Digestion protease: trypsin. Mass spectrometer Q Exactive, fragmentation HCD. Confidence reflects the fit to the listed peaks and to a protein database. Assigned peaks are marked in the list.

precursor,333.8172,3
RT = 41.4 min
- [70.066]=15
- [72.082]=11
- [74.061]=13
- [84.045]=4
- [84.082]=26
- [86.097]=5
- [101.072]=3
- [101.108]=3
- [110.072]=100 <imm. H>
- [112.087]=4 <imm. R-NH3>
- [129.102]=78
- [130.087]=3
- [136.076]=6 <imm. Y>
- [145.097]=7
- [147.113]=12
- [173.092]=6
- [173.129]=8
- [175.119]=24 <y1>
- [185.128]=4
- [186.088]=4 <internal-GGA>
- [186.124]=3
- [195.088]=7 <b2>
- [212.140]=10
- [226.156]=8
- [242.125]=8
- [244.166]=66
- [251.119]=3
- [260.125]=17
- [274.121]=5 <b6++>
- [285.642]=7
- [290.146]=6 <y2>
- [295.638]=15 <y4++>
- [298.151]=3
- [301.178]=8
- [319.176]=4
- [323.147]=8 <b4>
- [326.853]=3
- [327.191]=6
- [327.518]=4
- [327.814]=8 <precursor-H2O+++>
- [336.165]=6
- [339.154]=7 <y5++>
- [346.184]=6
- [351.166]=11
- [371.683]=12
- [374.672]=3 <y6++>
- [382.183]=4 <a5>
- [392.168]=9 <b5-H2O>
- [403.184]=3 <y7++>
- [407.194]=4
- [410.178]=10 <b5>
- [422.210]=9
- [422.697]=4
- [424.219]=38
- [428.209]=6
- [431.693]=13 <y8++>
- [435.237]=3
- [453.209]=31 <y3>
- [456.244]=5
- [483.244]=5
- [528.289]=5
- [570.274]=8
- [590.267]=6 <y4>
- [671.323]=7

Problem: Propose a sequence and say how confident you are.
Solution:
* HGGASHYDR: 99%

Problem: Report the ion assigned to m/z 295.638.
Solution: The signal at m/z 295.638 corresponds to y4++, namely the last 4 residues (HYDR), charge 2+.

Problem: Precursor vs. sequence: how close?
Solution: Referenced to the computed m/z of 333.8179, the error is -2.1 ppm.